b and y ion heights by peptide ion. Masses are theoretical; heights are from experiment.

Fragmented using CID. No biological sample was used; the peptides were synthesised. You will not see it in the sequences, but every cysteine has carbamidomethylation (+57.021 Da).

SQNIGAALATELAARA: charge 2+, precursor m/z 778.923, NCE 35
(317.193,14) [y3]
(330.141,7) [b3]
(388.230,19) [y4]
(401.725,1) [y8++]
(443.225,14) [b4]
(500.246,3) [b5]
(501.314,2) [y5]
(557.814,4) [y12++]
(571.283,8) [b6]
(614.356,4) [y13++]
(630.357,3) [y6]
(642.321,21) [b7]
(671.378,3) [y14++]
(731.405,8) [y7]
(734.399,100) [b15++]
(735.407,13) [y15++]
(755.405,18) [b8]
(802.442,33) [y8]
(826.442,6) [b9]
(915.526,6) [y9]
(927.489,2) [b10]
(986.563,28) [y10]
(1056.532,2) [b11]
(1057.600,9) [y11]
(1114.621,53) [y12]
(1169.616,17) [b12]
(1227.706,8) [y13]
(1240.653,16) [b13]
(1311.690,1) [b14]
(1341.749,8) [y14]

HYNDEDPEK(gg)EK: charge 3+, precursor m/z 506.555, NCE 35
(276.155,3) [y2]
(301.130,2) [b2]
(330.125,3) [b5++]
(372.698,100) [y5++]
(387.638,3) [b6++]
(415.172,2) [b3]
(430.211,13) [y6++]
(436.164,4) [b7++]
(494.733,31) [y7++]
(500.686,11) [b8++]
(518.293,8) [y3]
(530.199,9) [b4]
(621.755,3) [b9++]
(647.336,5) [y4]
(659.242,13) [b5]
(686.276,3) [b10++]
(690.799,2) [y10++]
(744.389,20) [y5]
(774.269,32) [b6]
(859.416,3) [y6]

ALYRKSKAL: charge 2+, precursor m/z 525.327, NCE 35
(185.128,5) [b2]
(203.139,2) [y2]
(331.234,4) [y3]
(348.192,2) [b3]
(351.735,2) [y6++]
(360.214,2) [b6++]
(418.266,6) [y4]
(424.261,100) [b7++]
(433.266,2) [y7++]
(459.780,64) [b8++]
(489.808,10) [y8++]
(504.293,11) [b4]
(546.361,1) [y5]
(632.388,13) [b5]
(702.462,4) [y6]
(719.420,9) [b6]
(847.515,14) [b7]
(865.525,10) [y7]
(978.609,1) [y8]

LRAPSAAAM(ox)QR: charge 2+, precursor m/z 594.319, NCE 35
(270.192,50) [b2]
(738.426,50) [b8]
(847.409,100) [y8]
(918.446,100) [y9]

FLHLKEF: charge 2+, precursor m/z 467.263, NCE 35
(166.086,7) [y1]
(261.160,11) [b2]
(295.129,2) [y2]
(320.202,2) [b5++]
(337.187,100) [y5++]
(384.724,9) [b6++]
(393.729,16) [y6++]
(398.219,20) [b3]
(423.224,11) [y3]
(511.303,6) [b4]
(536.308,20) [y4]
(639.398,5) [b5]
(673.367,52) [y5]
(768.440,6) [b6]
(786.451,5) [y6]

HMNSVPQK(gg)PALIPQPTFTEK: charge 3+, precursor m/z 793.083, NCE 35
(269.107,4) [b2]
(383.150,4) [b3]
(470.182,3) [b4]
(474.245,9) [y8++]
(518.753,4) [b8++]
(524.271,4) [y4]
(530.787,2) [y9++]
(569.250,44) [b5]
(587.329,2) [y10++]
(659.340,4) [b11++]
(666.303,2) [b6]
(671.374,10) [y12++]
(715.882,30) [b12++]
(722.372,12) [y6]
(764.409,3) [b13++]
(828.438,3) [b14++]
(904.999,15) [y15++]
(947.483,100) [y8]
(954.533,2) [y16++]
(998.049,2) [y17++]
(1036.499,15) [b8]
(1051.546,1) [b18++]
(1055.071,8) [y18++]
(1060.567,14) [y9]
(1116.068,1) [b19++]
(1120.591,3) [y19++]
(1173.651,5) [y10]
(1244.688,5) [y11]
(1341.741,18) [y12]
(1430.757,3) [b12]

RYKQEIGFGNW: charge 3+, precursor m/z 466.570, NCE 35
(205.097,22) [y1]
(353.188,5) [b5++]
(376.162,5) [y3]
(409.730,15) [b6++]
(438.240,8) [b7++]
(448.267,15) [b3]
(511.775,25) [b8++]
(540.285,10) [b9++]
(580.251,2) [y5]
(597.307,100) [b10++]

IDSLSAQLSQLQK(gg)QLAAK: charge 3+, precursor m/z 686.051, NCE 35
(201.639,1) [y4++]
(218.150,2) [y2]
(229.118,8) [b2]
(289.187,2) [y3]
(316.150,4) [b3]
(386.737,1) [y6++]
(402.271,2) [y4]
(429.234,2) [b4]
(450.767,3) [y7++]
(507.309,7) [y8++]
(516.266,2) [b5]
(530.330,3) [y5]
(571.338,6) [y9++]
(587.304,3) [b6]
(614.854,12) [y10++]
(671.396,7) [y11++]
(715.362,4) [b7]
(735.425,11) [y12++]
(763.912,2) [b13++]
(770.944,11) [y13++]
(772.468,6) [y6]
(814.460,33) [y14++]
(827.942,1) [b14++]
(828.446,4) [b8]
(871.002,7) [y15++]
(884.484,2) [b15++]
(900.526,3) [y7]
(914.518,100) [y16++]
(915.478,50) [b9]
(920.002,3) [b16++]
(955.521,2) [b17++]
(972.031,24) [y17++]
(1013.610,1) [y8]
(1043.537,1) [b10]
(1228.701,1) [y10]

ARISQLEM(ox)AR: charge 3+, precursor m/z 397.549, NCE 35
(175.119,9) [y1]
(197.099,7) [y3++]
(214.634,2) [b4++]
(228.146,3) [b2]
(246.156,11) [y2]
(261.621,18) [y4++]
(278.664,27) [b5++]
(318.163,37) [y5++]
(335.206,58) [b6++]
(341.230,4) [b3]
(382.192,18) [y6++]
(393.191,10) [y3]
(425.708,5) [y7++]
(428.262,7) [b4]
(473.245,16) [b8++]
(482.250,9) [y8++]
(508.763,5) [b9++]
(522.234,100) [y4]
(556.320,49) [b5]
(635.318,37) [y5]
(669.404,12) [b6]

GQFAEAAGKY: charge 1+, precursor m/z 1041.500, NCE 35
(310.176,4) [y2]
(367.198,6) [y3]
(438.235,24) [y4]
(509.272,44) [y5]
(533.235,9) [b5]
(604.273,41) [b6]
(638.314,15) [y6]
(675.310,100) [b7]
(709.352,17) [y7]
(732.331,64) [b8]
(856.420,30) [y8]
(860.426,50) [b9]